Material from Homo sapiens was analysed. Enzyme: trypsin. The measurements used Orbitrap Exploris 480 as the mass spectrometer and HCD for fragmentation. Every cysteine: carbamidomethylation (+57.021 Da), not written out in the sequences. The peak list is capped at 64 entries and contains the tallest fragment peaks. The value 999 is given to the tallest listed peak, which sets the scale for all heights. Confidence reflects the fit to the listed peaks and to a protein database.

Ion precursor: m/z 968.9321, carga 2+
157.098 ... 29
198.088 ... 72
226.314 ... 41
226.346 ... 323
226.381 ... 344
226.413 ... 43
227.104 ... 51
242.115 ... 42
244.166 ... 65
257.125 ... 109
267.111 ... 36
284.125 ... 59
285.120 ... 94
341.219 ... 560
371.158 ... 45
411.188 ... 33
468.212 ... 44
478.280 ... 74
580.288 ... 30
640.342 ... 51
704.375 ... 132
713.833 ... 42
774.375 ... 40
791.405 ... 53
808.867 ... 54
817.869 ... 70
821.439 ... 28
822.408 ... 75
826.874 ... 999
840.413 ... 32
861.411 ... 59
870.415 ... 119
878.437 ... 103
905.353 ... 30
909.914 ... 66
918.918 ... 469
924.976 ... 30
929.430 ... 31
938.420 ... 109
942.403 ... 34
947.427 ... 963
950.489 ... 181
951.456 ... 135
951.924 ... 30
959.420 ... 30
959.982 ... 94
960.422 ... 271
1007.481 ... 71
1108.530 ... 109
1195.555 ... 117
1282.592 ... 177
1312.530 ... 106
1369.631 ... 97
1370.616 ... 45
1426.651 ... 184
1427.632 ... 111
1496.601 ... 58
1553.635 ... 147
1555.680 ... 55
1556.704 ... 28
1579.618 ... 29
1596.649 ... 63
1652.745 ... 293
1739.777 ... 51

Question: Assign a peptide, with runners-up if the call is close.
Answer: [Carbamyl]-GPSPEGSSSTESSPEHPPK
Reliability: 85%

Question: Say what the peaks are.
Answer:
826.874 y16^2
341.219 y3
918.918 y18^2
1652.745 y16
960.422 prec-NH3^2
1426.651 y14
1282.592 y12
704.375 y6
1195.555 y11
257.125 a3
1108.530 y10
1312.530 b14-H2O
878.437 y8
1369.631 y13
285.120 b3
478.280 y4
198.088 b2
1007.481 y9
817.869 y16-H2O^2
909.914 y18-H2O^2
244.166 y2
1596.649 b16
861.411 y8-NH3
284.125 internal PEG
1555.680 y15
791.405 y7
227.104 internal PE
1739.777 y17
371.158 internal SPEG
468.212 internal PSPEG
713.833 y14^2
774.375 y7-NH3
267.111 b3-H2O
411.188 internal PSPE

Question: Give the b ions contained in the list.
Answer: b2, b3 and b16.

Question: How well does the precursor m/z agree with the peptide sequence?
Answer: The theoretical value, m/z 968.9296, yields a relative error of +2.6 ppm.